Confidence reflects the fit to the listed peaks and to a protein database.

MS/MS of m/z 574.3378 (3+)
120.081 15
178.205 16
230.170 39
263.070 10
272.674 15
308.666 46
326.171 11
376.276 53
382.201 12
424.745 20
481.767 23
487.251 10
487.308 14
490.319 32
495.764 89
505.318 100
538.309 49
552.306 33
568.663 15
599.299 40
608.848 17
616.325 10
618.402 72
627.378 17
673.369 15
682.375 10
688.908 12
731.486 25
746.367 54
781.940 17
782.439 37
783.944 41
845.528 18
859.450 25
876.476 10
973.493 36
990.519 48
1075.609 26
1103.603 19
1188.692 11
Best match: [TMT6plex]-DRDFLNLLEK[TMT6plex] [99%]
Modified residues: a TMT 6/10/11-plex tag on the N-terminus and a TMT 6/10/11-plex tag on K10 | Monoisotopic mass: 1719.9925 Da | Backbone bonds with an ion: 8 of 9 | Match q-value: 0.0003 | From protein: Cytochrome P450 2C54 (Cyp2c54, Q6XVG2) | Location: 191-200 | Species: Mus musculus | Observed mass: 1719.992 Da
Fragment matches: 120.08 -> F immonium | 230.17 -> whole tag | 308.67 -> b3++ | 376.28 -> y1+ | 382.20 -> b4++ | 487.25 -> b6-NH3++ | 487.31 -> y2-H2O+ | 495.76 -> b6++ | 505.32 -> y2+ | 552.31 -> b7++ | 568.66 -> parent-NH3+++ | 599.30 -> b3-NH3+ | 608.85 -> b8++ | 616.33 -> b3+ | 618.40 -> y3+ | 673.37 -> b9++ | 688.91 -> y9++ | 731.49 -> y4+ | 746.37 -> b4-NH3+ | 845.53 -> y5+ | 859.45 -> b5-NH3+ | 876.48 -> b5+ | 973.49 -> b6-NH3+ | 990.52 -> b6+ | 1075.61 -> a7+ | 1103.60 -> b7+

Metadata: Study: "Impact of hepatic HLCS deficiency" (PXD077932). The biological source of the sample is Mus musculus. Sample details: run type: fraction series; material: liver; genotype: Hlcs floxed; time: 24 h fasted; tmt mix: eGFP-injected control and iCre-injected Hlcs liver knockout; fraction: 9. Peptides were produced with trypsin as the protease. Instrument = Orbitrap Fusion Lumos; fragmentation = HCD.